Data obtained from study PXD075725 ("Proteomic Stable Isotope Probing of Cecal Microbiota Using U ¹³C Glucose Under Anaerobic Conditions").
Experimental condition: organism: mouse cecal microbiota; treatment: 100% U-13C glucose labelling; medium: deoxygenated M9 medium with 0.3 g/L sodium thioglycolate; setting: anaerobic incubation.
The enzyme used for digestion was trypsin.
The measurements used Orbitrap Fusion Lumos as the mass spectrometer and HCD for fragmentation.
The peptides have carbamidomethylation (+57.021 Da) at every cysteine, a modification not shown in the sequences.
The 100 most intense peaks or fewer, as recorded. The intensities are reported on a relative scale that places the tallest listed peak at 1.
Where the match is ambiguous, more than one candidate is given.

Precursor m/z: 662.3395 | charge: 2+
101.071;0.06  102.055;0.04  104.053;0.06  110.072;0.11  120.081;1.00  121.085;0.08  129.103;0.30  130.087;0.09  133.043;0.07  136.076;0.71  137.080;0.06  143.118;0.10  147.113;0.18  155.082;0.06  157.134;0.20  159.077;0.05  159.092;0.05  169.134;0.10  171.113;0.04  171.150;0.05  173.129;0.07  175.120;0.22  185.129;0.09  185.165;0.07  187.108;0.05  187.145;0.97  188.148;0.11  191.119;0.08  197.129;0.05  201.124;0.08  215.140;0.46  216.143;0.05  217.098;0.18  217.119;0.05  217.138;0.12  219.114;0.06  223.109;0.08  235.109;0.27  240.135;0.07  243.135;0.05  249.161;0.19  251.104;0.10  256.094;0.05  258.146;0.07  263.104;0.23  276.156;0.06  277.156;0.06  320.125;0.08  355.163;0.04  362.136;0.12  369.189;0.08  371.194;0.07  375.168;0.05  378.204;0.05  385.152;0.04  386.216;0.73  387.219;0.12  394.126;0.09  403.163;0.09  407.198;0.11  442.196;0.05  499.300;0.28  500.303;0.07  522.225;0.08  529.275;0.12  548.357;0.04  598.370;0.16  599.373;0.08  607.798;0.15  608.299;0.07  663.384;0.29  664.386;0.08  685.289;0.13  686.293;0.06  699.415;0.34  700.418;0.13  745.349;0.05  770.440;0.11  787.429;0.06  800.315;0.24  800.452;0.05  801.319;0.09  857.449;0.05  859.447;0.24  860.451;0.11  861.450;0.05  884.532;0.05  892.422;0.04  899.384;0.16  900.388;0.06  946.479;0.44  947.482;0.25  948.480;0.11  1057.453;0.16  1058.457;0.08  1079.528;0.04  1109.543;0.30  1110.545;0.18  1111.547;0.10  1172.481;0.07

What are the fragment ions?
  187.145 a2
  386.216 y3
  136.076 imm(Y)
  215.140 b2
  946.479 y8
  699.415 y6
  1109.543 y9
  499.300 y4
  947.482 y8 13C
  859.447 y7
  175.120 y1
  1110.545 y9 13C
  598.370 y5
  700.418 y6 13C
  387.219 y3 13C
  948.480 y8 13C2
  188.148 a2 13C
  860.451 y7 13C
  1111.547 y9 13C2
  369.189 y3-NH3
  599.373 y5 13C
  500.303 y4 13C
  133.043 imm(C(cam))
  137.080 imm(Y) 13C
  378.204 b3
  216.143 b2 13C
  197.129 b2-H2O
  861.450 y7 13C2

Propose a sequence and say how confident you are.
TLYSCTVIPNR
Probability: 0.99

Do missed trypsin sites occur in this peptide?
Missed sites: 0.